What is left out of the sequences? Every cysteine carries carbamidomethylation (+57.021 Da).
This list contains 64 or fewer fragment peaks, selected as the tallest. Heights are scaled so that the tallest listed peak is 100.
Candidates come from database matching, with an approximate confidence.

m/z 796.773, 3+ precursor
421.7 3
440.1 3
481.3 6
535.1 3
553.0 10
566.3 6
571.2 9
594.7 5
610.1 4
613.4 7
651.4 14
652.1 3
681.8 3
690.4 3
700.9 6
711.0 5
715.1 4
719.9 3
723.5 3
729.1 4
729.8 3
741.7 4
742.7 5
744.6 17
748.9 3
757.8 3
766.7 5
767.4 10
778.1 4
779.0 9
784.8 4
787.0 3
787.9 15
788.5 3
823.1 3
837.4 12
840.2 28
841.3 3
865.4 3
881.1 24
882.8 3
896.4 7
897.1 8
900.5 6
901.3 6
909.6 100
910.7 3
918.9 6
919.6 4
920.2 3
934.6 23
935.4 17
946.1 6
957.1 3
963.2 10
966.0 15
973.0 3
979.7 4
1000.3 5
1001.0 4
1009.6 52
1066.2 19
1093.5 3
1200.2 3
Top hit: GSIISLGSVSSVIGGLGPHSYTATK, probability 99%
Modifications: none | Calculated monoisotopic mass: 2387.2696 Da | Backbone bonds with an ion: 10 of 24 | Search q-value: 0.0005 | Protein's organism: Oryza sativa | Stretches of unproven order: G1-I3, I13-K25
Matched peaks: y13++ = 651.4, y14++ = 700.9, y15++ = 744.6, y16++ = 787.9, y17++ = 837.4, y18++ = 881.1, y19++ = 909.6, y20++ = 966.0, y21++ = 1009.6, y22++ = 1066.2, b6 = 571.2, y16-H2O++ = 779.0

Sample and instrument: Sample organism: Oryza sativa. The sample: material: undifferentiated cultured cells; extract: tryptic digest; fraction: IEF fraction 5. Proteins were subjected to digestion with trypsin. MS/MS acquired on LTQ Orbitrap. MS2 resolution: low (0.5 m/z tolerance).